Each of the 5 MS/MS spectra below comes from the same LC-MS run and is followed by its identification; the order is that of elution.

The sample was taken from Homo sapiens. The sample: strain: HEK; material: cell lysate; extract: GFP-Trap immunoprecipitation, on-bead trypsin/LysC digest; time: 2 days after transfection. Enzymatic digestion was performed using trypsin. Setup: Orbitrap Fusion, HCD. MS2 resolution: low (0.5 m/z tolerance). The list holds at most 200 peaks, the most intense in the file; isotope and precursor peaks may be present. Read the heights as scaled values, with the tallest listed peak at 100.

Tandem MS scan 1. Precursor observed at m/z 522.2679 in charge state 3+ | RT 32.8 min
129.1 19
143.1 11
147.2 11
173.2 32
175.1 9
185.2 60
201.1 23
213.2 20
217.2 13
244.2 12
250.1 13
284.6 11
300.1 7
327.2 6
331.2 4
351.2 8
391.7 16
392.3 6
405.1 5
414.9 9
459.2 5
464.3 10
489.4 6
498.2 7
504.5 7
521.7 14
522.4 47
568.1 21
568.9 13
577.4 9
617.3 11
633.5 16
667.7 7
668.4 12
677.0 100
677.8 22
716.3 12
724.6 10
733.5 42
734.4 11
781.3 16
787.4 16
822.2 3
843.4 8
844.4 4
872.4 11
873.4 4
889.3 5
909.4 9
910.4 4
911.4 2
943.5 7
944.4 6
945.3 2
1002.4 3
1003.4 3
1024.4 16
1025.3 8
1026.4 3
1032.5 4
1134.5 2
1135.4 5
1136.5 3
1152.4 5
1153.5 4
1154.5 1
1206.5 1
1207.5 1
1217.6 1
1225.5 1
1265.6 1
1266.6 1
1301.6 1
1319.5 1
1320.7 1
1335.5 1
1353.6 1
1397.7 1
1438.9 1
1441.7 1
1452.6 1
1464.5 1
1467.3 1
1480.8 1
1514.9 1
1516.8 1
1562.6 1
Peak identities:
147.2: y1
250.1: y2
351.2: y3
464.3: y4
781.3: y7
391.7: y7++
909.4: y8
1024.4: y9
1152.4: y10
1265.6: y11
633.5: y11++
677.0: y12++
733.5: y13++
489.4: y13+++
213.2: b2
300.1: b3
129.1: y1-H2O
1135.4: y10-NH3
724.6: y13-H2O++
185.2: a2
910.4: y8 isotope
1025.3: y9 isotope
1136.5: y10-NH3 isotope
1153.5: y10 isotope
Top hit: VLSLQDKSDDLTCK (probable, 90%)

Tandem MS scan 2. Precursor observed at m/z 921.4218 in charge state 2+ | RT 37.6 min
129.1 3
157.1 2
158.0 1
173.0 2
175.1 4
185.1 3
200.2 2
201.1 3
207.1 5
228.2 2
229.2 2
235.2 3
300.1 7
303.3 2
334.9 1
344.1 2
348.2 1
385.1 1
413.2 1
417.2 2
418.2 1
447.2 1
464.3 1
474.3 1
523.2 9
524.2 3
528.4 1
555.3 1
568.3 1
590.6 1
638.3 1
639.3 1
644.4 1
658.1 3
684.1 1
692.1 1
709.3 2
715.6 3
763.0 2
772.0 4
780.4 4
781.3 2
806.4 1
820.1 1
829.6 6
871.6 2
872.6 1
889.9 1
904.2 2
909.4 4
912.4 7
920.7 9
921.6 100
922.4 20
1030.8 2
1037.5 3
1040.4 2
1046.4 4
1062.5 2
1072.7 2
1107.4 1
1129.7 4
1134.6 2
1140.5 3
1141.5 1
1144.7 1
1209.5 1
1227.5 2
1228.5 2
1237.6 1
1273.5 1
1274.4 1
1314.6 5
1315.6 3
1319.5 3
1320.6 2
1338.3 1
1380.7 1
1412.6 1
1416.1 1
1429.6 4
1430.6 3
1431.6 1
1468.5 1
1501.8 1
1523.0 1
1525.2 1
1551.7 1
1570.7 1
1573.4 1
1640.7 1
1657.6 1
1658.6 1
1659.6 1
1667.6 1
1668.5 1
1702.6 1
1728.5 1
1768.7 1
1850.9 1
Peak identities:
175.1: y1
303.3: y2
523.2: y4
638.3: y5
709.3: y6
780.4: y7
909.4: y8
1037.5: y9
1140.5: y10
1227.5: y11
1314.6: y12
658.1: y12++
1429.6: y13
772.0: y14++
1657.6: y15
829.6: y15++
185.1: b2
300.1: b3
413.2: b4
528.4: b5
1062.5: b10
1319.5: b13
1667.6: b16
1209.5: y11-H2O
1412.6: y13-NH3
763.0: y14-H2O++
1640.7: y15-NH3
385.1: a4
912.4: precursor-H2O++
524.2: y4 isotope
781.3: y7 isotope
1141.5: y10 isotope
1228.5: y11 isotope
1315.6: y12 isotope
1320.6: b13 isotope
1430.6: y13 isotope
1668.5: b16 isotope
Top hit: ALDLDSSCKEAADGYQR (probable, 90%)

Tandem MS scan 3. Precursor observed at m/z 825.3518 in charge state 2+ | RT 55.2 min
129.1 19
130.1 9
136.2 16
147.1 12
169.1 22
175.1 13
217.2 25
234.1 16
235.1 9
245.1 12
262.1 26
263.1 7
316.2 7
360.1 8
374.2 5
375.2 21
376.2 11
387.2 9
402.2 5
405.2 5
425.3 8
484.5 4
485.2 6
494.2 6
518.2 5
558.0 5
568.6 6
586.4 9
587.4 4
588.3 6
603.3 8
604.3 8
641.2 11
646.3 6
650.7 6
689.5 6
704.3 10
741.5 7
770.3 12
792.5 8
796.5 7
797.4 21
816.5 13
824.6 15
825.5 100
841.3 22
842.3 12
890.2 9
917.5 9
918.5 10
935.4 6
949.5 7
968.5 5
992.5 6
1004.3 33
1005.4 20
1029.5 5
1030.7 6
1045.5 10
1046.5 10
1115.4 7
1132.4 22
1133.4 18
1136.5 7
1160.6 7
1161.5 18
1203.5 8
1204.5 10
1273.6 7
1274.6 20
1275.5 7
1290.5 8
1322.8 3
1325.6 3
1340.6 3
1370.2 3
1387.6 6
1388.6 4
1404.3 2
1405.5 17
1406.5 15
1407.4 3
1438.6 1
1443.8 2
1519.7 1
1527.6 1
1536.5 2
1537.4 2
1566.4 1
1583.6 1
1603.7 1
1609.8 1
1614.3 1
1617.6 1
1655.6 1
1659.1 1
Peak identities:
175.1: y1
262.1: y2
494.2: y4
641.2: y5
770.3: y6
841.3: y7
1004.3: y8
1132.4: y9
1203.5: y10
1290.5: y11
1405.5: y12
1536.5: y13
245.1: b2
360.1: b3
518.2: b5
646.3: b6
374.2: y3-NH3
1115.4: y9-NH3
1519.7: y13-NH3
217.2: a2
816.5: precursor-H2O++
136.2: imm(Y)
842.3: y7 isotope
1005.4: y8 isotope
1133.4: y9 isotope
1406.5: y12 isotope
1537.4: y13 isotope
Top hit: IMDSAQYAEFCESR (probable, 90%)

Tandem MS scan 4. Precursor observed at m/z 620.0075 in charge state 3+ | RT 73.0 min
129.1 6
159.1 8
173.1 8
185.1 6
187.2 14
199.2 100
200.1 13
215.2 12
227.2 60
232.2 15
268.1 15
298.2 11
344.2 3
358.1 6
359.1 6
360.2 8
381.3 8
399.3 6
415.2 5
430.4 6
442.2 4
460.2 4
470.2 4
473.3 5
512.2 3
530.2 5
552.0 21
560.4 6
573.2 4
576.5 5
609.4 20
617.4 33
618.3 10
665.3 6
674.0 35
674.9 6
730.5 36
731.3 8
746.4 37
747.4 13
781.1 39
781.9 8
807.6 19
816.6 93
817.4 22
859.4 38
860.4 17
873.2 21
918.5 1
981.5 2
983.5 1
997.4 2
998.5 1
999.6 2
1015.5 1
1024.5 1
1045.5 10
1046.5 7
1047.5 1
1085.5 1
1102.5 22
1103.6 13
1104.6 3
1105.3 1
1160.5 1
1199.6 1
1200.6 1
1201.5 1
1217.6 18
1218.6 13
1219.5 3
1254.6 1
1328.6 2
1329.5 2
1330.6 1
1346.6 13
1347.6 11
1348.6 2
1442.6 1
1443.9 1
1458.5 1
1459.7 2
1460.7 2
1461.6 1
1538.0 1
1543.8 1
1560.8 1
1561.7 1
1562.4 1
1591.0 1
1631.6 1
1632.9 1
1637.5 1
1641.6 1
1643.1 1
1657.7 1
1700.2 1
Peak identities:
232.2: y2
360.2: y3
473.3: y4
560.4: y5
617.4: y6
746.4: y7
859.4: y8
430.4: y8++
1045.5: y9
1102.5: y10
552.0: y10++
1217.6: y11
609.4: y11++
1346.6: y12
674.0: y12++
1459.7: y13
730.5: y13++
1560.8: y14
781.1: y14++
816.6: y15++
873.2: y16++
227.2: b2
298.2: b3
399.3: b4
512.2: b5
215.2: y2-NH3
1328.6: y12-H2O
807.6: y15-H2O++
381.3: b4-H2O
199.2: a2
159.1: imm(W)
618.3: y6 isotope
747.4: y7 isotope
860.4: y8 isotope
1046.5: y9 isotope
1103.6: y10 isotope
1218.6: y11 isotope
1329.5: y12-H2O isotope
1347.6: y12 isotope
1460.7: y13 isotope
1561.7: y14 isotope
Top hit: ILATLEDGWLEGSLKGR (confident, 99%)
Modifications: none
Explained intensity: 81%
Bond coverage: 15 of 16

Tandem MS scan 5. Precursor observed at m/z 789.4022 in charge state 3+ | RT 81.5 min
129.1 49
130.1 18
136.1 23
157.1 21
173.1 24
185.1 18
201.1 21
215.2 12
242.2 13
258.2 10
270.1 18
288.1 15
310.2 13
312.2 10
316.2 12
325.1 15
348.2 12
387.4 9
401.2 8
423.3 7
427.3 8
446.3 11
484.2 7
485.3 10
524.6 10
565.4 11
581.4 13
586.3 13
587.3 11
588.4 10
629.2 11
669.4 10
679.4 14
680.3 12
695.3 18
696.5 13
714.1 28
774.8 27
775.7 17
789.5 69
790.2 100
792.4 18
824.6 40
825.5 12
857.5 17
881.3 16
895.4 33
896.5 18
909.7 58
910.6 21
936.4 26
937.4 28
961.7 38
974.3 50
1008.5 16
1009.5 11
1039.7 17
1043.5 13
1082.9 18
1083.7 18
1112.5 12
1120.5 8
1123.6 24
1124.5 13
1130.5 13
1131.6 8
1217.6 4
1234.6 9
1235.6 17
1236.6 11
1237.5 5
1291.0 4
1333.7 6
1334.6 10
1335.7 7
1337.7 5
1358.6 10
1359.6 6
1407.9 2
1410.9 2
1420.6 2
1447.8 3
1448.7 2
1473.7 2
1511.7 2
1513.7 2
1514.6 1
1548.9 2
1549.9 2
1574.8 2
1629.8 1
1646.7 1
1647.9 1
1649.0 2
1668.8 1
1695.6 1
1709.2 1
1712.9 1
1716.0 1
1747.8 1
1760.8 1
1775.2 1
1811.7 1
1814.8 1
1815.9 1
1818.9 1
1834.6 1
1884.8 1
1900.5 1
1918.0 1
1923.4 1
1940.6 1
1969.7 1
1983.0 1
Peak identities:
310.2: y2
423.3: y3
679.4: y5
792.4: y6
895.4: y7
1008.5: y8
1123.6: y9
215.2: b2
629.2: b5
857.5: b7
1043.5: b9
1130.5: b10
1358.6: b12
1574.8: b14
1815.9: b16
129.1: y1-H2O
1112.5: b10-H2O
136.1: imm(Y)
1009.5: y8 isotope
1124.5: y9 isotope
1131.6: b10 isotope
1359.6: b12 isotope
Top hit: ITREEVEGESLDLCLQQLYK (probable, 90%)